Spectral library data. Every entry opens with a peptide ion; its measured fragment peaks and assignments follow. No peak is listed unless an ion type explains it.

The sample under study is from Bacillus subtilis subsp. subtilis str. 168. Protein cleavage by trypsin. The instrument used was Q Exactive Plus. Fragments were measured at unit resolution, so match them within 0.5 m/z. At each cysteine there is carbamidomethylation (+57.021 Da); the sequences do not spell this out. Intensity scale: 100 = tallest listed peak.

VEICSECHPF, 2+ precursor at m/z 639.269
1112.52/5% b9
1050.67/12% y8 13C
1049.56/78% y8
1031.56/5% y8-H2O
1015.65/11% b8
937.36/21% y7 13C
936.49/100% y7
860.43/3% b7-H2O
777.63/13% y6 13C
776.55/59% y6
718.25/6% b6
689.31/21% y5
560.19/21% y4
525.34/95% y8²⁺
468.92/15% y7²⁺
400.30/7% y3
382.31/5% y3-H2O
342.20/7% b3
263.21/11% y2
229.17/28% b2
201.09/10% a2
Chance of being right: 0.99